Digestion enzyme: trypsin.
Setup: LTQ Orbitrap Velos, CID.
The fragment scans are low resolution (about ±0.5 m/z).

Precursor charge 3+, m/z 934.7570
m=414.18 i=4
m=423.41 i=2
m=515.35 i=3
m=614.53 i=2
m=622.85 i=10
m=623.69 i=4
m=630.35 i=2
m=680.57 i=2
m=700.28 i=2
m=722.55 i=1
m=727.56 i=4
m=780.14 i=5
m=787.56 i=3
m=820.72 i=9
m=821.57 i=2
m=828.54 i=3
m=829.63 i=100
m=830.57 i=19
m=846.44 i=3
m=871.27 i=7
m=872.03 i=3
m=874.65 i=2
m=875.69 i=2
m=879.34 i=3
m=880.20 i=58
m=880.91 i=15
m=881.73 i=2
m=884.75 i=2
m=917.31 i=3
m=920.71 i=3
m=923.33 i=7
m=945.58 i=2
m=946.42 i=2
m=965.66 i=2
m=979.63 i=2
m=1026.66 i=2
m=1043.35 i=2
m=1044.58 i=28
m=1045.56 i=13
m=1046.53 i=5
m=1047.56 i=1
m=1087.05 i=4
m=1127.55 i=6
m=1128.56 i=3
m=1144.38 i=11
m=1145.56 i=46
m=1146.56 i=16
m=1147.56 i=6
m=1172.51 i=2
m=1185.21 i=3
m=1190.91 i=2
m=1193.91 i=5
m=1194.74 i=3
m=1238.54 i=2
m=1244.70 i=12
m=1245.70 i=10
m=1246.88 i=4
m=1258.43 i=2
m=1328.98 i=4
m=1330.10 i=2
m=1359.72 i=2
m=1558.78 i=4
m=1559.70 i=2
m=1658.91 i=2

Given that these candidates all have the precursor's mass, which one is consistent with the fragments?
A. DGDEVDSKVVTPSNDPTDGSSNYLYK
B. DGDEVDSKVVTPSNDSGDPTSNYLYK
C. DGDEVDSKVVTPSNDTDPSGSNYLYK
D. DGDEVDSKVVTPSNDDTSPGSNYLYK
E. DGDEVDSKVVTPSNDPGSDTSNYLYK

A. Match counts for b and y ions: 29 for A, 24 for B, 26 for C, 25 for D and 26 for E.

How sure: 99%
Ion assignments: 787.56: y6; 1244.70: y11; 622.85: y11^2; 1359.72: y12; 680.57: y12^2; 829.63: y15^2; 880.20: y16^2; 1144.38: y21^2; 1193.91: y22^2; 1258.43: y23^2; 846.44: b8; 1044.58: b10; 1145.56: b11; 1558.78: b15; 780.14: b15^2; 1127.55: b11-H2O; 1045.56: b10 iso1; 1146.56: b11 iso1; 1245.70: y11 iso1; 1559.70: b15 iso1